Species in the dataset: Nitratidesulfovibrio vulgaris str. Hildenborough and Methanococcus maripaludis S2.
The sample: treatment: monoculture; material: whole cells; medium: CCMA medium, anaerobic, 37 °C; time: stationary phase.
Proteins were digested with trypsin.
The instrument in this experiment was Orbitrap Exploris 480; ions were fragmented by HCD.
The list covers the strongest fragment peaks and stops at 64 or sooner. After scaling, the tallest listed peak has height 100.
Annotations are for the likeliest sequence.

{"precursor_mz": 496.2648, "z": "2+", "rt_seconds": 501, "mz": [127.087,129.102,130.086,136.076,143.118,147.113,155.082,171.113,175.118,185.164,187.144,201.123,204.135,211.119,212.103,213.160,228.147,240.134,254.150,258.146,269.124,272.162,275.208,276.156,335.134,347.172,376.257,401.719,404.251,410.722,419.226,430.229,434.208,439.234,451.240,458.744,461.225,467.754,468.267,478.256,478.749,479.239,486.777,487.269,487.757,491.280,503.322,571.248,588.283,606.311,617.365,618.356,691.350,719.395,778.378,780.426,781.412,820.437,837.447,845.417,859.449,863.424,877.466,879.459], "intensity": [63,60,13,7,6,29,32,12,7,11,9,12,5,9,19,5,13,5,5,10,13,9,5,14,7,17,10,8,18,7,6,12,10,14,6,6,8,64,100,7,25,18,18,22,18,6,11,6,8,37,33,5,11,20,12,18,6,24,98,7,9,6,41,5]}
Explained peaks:
ion	m/z
y1 +K	147.113
y2 +E	276.156
y3 +K	404.251
y4 +V	503.322
y5 +N	617.365
y6 +Y	780.426
y7 +G	837.447
y7^2	419.226
y8^2 +P	467.754
b2 +GP	155.082
b3 +G	212.103
b6 +YNV	588.283
b8 +KE	845.417
y1-H2O	129.102
y1-NH3	130.086
y2-H2O	258.146
y8-H2O^2	458.744
b6-NH3	571.248
a2	127.087
p-NH3^2	487.757
int. GYN	335.134
int. GYNV	434.208
Y immonium	136.076
Top candidate: GPGYNVKEK (99%)
Elemental formula: C44H70N12O14; Calculated mass: 990.5134 Da; Intensity explained: 49%; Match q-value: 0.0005; Source protein: Small ribosomal subunit protein eS6 (rps6e, Q6LXY7); Protein positions: 76-84; Protein's organism: Methanococcus maripaludis; Measured neutral mass: 990.515 Da; Cleavage: one end was not made by the enzyme